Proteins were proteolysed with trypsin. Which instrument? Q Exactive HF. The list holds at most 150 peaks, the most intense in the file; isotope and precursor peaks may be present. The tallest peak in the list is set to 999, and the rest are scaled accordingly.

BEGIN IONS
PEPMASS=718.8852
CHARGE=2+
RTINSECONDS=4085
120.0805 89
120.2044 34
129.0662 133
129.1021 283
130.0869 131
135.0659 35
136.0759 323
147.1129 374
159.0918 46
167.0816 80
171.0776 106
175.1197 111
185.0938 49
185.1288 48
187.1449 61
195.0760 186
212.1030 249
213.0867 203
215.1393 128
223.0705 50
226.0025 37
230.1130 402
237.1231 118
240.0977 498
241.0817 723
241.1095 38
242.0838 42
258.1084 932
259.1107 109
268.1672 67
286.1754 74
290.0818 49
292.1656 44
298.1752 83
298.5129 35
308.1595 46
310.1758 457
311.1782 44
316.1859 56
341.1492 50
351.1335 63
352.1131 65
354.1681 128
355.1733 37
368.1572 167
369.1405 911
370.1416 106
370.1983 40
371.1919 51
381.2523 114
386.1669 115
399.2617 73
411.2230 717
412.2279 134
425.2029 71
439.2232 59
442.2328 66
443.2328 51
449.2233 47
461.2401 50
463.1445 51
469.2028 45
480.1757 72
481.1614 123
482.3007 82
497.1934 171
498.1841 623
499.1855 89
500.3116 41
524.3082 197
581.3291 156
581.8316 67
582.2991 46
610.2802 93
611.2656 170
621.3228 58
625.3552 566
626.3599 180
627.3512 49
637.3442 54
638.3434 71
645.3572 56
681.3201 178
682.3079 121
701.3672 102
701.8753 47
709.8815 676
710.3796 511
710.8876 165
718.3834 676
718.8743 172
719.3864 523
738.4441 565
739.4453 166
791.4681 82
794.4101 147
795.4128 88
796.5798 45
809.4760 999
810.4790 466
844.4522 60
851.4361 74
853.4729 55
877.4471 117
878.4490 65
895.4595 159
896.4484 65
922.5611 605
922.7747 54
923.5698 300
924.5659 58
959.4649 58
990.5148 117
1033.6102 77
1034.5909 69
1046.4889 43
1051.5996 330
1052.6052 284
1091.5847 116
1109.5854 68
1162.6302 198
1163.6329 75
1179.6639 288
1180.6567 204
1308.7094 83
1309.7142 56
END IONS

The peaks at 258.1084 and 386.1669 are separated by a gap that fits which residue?
That is a gap of 128.0585, so it matches glutamine (Q) (residue mass 128.0586).

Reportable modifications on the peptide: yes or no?
No reportable modification.

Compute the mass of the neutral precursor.
It is 1435.756 Da, since (m/z − 1.00728) × 2 gives that value.

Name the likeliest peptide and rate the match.
1. QEQELALTITYK [99%]

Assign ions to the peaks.
mz,ion
147.11,y(1)
310.18,y(2)
411.22,y(3)
524.31,y(4)
625.36,y(5)
738.44,y(6)
809.48,y(7)
922.56,y(8)
1051.60,y(9)
1179.66,y(10)
1308.71,y(11)
258.11,b(2)
386.17,b(3)
129.10,y(1)-H2O
130.09,y(1)-NH3
292.17,y(2)-H2O
791.47,y(7)-H2O
1162.63,y(10)-NH3
581.33,y(10)-H2O^2
240.10,b(2)-H2O
241.08,b(2)-NH3
368.16,b(3)-H2O
369.14,b(3)-NH3
498.18,b(4)-NH3
610.28,b(5)-H2O
611.27,b(5)-NH3
681.32,b(6)-H2O
682.31,b(6)-NH3
794.41,b(7)-H2O
895.46,b(8)-H2O
1109.59,b(10)-H2O
230.11,a(2)
709.88,precursor-H2O^2
185.13,internal LA
187.14,internal LT-CO
215.14,internal LT
268.17,internal ALT-H2O
286.18,internal ALT
298.18,internal TIT-H2O
316.19,internal TIT
371.19,internal QEL
399.26,internal LALT
442.23,internal QELA
136.08,immonium Y
242.08,b(2)-NH3 isotope
259.11,b(2) isotope
311.18,y(2) isotope
370.14,b(3)-NH3 isotope
412.23,y(3) isotope
499.19,b(4)-NH3 isotope
581.83,y(10)-H2O^2 isotope
626.36,y(5) isotope
710.38,precursor-H2O^2 isotope
710.89,precursor-H2O^2 2nd isotope
739.45,y(6) isotope
795.41,b(7)-H2O isotope
810.48,y(7) isotope
923.57,y(8) isotope
924.57,y(8) 2nd isotope
1052.61,y(9) isotope
1163.63,y(10)-NH3 isotope
1309.71,y(11) isotope

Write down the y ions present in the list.
y1, y2, y3, y4, y5, y6, y7, y8, y9, y10 and y11.

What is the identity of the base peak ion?
The signal at m/z 809.4760 corresponds to y(7), namely the last 7 residues (ALTITYK), charge 1+.

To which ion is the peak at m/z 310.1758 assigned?
The ion y(2) gives the peak at m/z 310.1758; it corresponds to the last 2 residues (YK), charge 1+.

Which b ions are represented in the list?
b2 and b3.